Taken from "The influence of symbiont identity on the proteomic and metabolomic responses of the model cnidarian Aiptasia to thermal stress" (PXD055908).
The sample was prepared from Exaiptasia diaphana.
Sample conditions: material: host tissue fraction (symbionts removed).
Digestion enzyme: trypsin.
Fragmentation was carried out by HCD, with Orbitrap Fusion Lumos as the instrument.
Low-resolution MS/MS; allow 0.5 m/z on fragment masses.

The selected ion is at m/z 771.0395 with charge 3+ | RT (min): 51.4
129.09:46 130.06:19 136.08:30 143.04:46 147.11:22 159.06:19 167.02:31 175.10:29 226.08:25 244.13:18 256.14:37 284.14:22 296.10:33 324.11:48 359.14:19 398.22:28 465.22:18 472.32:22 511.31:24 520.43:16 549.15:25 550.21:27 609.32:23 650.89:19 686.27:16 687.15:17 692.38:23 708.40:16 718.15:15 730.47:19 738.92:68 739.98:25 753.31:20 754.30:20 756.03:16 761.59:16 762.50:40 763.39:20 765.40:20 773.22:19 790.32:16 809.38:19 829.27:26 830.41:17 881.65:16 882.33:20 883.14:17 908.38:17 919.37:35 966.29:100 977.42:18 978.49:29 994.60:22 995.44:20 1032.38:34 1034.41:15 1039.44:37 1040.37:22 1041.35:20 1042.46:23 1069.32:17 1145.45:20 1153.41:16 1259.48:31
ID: H(cam)EPQPYVSYNPIHSSEIEK
Match probability: 0.45
Other possibilities: HE(cam)PQPYVSYNPIHSSEIEK (0.25)
Measured neutral mass: 2310.097 Da
Peaks accounted for, assuming the first: y1 = 147.11 | y6 = 692.38 | y7 = 829.27 | y9 = 1039.44 | y9²⁺ = 520.43 | y10 = 1153.41 | y15²⁺ = 882.33 | y17²⁺ = 994.60 | b2 = 324.11 | b4 = 549.15 | b6 = 809.38 | b7 = 908.38 | y1-H2O = 129.09 | b8-H2O = 977.42 | a1 = 167.02 | a2 = 296.10 | Y immonium = 136.08 | y7+i = 830.41 | y9+i = 1040.37